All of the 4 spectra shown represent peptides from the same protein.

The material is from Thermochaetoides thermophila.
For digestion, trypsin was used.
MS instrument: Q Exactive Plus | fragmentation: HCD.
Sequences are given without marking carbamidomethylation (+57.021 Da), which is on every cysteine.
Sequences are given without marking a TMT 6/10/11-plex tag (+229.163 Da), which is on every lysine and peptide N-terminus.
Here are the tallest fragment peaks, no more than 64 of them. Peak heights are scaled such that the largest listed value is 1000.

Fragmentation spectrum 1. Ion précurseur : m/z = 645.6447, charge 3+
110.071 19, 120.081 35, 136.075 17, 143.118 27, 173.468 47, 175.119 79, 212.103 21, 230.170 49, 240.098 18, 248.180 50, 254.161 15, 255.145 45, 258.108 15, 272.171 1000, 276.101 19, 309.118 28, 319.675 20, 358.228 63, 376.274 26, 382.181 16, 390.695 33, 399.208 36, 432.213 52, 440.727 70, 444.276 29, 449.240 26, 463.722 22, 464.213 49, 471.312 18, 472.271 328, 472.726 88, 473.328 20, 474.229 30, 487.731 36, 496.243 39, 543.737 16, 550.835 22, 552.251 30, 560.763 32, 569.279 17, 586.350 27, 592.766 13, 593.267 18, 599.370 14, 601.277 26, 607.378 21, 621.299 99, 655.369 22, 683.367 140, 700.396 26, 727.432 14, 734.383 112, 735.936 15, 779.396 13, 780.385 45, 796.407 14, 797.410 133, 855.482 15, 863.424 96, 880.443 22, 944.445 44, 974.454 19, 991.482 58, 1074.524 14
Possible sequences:
#1 QNPNNM(ox)QELFSDPR	confident, 99%
Fragment ions:
mz,ion
175.119,y1
272.171,y2
474.229,y4
621.299,y5
734.383,y6
863.424,y7
432.213,y7(2+)
991.482,y8
496.243,y8(2+)
358.228,b1
472.271,b2
683.367,b4
797.410,b5
944.445,b6
254.161,y2-H2O
255.145,y2-NH3
974.454,y8-NH3
487.731,y8-NH3(2+)
1074.524,y9-CH4SO
779.396,b5-H2O
780.385,b5-NH3
880.443,b6-CH4SO
444.276,a2
655.369,a4
212.103,internal NP
240.098,internal QE-H2O
258.108,internal QE
276.101,internal M(ox)Q
120.081,Imm-F
230.170,tag ion

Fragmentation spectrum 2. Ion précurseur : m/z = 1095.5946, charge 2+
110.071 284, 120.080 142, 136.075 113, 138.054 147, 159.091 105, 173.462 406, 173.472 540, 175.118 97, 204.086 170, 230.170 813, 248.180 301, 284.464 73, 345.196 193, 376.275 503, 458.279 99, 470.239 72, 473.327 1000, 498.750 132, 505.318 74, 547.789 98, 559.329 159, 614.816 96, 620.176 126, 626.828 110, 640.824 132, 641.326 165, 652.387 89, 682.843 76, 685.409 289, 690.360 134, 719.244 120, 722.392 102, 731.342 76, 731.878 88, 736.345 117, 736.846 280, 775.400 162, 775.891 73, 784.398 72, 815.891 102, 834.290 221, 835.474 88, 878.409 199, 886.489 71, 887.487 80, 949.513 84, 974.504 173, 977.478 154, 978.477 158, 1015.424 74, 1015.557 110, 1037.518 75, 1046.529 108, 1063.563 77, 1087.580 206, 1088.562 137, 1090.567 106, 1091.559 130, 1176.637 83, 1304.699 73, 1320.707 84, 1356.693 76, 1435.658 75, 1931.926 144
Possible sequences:
#1 DITYLNNLGAAYFEK	confident, 99%
Fragment ions:
mz,ion
376.275,y1
505.318,y2
652.387,y3
886.489,y5
345.196,b1
458.279,b2
559.329,b3
722.392,b4
835.474,b5
949.513,b6
1063.563,b7
1176.637,b8
1304.699,b10
1046.529,b7-NH3
120.080,Imm-F
136.075,Imm-Y
230.170,tag ion
887.487,y5 M+1

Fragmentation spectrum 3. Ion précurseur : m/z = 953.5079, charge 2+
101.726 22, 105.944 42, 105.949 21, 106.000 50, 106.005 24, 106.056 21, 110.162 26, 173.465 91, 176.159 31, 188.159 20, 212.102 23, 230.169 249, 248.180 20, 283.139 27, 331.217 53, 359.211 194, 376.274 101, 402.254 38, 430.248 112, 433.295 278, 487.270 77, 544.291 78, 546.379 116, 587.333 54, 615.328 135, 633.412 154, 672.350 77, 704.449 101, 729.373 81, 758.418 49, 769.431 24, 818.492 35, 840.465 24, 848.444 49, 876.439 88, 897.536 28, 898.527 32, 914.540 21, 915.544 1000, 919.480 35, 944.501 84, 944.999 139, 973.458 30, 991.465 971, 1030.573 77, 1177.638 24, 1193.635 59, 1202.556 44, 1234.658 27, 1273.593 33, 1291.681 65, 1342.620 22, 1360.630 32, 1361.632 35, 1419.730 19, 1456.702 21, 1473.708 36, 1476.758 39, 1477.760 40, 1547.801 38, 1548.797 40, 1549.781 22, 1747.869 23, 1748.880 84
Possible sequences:
#1 EAGGAGGFDPNASIGK	confident, 99%
Fragment ions:
mz,ion
376.274,y1
433.295,y2
546.379,y3
633.412,y4
704.449,y5
818.492,y6
915.544,y7
1030.573,y8
1177.638,y9
1234.658,y10
1291.681,y11
1419.730,y13
1476.758,y14
1547.801,y15
359.211,b1
430.248,b2
487.270,b3
544.291,b4
615.328,b5
672.350,b6
729.373,b7
876.439,b8
991.465,b9
1202.556,b11
1273.593,b12
1360.630,b13
1473.708,b14
897.536,y7-H2O
973.458,b9-H2O
1342.620,b13-H2O
331.217,a1
402.254,a2
587.333,a5
848.444,a8
944.501,p-H2O(2+)
944.999,p-NH3(2+)
212.102,internal PN
283.139,internal PNA
230.169,tag ion
1361.632,b13 M+1
1477.760,y14 M+1
1548.797,y15 M+1

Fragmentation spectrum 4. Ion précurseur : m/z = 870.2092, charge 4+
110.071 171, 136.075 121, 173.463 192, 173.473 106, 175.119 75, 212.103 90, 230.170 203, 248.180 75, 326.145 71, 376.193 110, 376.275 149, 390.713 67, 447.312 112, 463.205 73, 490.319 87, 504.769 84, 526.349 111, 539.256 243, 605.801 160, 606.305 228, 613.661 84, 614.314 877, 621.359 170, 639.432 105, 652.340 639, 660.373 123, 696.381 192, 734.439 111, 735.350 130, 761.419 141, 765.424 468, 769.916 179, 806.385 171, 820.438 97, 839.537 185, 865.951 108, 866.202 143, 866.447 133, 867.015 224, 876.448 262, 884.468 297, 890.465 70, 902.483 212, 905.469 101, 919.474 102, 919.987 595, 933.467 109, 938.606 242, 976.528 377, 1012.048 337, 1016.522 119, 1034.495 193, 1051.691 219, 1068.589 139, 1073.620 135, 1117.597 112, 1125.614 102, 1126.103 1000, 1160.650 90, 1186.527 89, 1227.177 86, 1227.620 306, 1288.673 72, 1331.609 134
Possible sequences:
#1 NFDEAIDKFTQAIALDPNNHILYSNR	confident, 99%
Fragment ions:
mz,ion
175.119,y1
376.193,y3
539.256,y4
652.340,y5
765.424,y6
902.483,y7
1016.522,y8
1227.620,y10
614.314,y10(2+)
606.305,b3
735.350,b4
806.385,b5
919.474,b6
1034.495,b7
696.381,b8(2+)
769.916,b9(2+)
820.438,b10(2+)
884.468,b11(2+)
919.987,b12(2+)
976.528,b13(2+)
1012.048,b14(2+)
1068.589,b15(2+)
1126.103,b16(2+)
1288.673,b19(2+)
605.801,y10-NH3(2+)
1117.597,b16-NH3(2+)
865.951,p-NH3(4+)
212.103,internal PN
326.145,internal PNN
463.205,internal PNNH
734.439,internal KFTQ
110.071,Imm-H
136.075,Imm-Y
230.170,tag ion
866.202,p-NH3(4+) M+1
866.447,p-NH3(4+) M+2

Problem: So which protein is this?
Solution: Putative heat shock protein (CTHT_0055270, G0SBY8, Chaetomium thermophilum).

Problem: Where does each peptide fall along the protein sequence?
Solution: NFDEAIDKFTQAIALDPNNHILYSNR (19-44), EAGGAGGFDPNASIGK (122-137), QNPNNMQELFSDPR (172-185), DITYLNNLGAAYFEK (289-303).

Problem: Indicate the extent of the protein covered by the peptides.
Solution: Out of 583 residues, 71; that is 12%.